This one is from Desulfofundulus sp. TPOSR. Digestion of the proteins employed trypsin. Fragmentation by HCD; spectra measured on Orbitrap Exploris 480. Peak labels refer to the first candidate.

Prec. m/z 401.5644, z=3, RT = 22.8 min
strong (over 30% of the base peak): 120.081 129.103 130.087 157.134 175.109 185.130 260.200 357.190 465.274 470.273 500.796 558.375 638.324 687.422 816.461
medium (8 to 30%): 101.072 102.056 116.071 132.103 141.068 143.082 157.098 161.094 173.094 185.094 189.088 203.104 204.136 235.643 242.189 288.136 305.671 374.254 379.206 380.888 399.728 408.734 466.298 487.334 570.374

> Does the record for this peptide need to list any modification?
No modifications to list.

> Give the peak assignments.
{"374.25": "y3", "487.33": "y4", "558.38": "y5", "687.42": "y6", "816.46": "y7", "408.73": "y7(2+)", "465.27": "y8(2+)", "500.80": "y9(2+)", "203.10": "b2", "399.73": "y7-H2O(2+)", "185.09": "b2-H2O", "175.11": "a2", "102.06": "E immonium"}

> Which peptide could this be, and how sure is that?
1. TTALEEALKAR (prob. 99%)

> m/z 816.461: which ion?
The ion y7 accounts for m/z 816.461: the last 7 residues (EEALKAR), charge 1+.

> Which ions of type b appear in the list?
b2.

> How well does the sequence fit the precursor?
The m/z should be 401.5628 in theory, so the error is +3.9 ppm.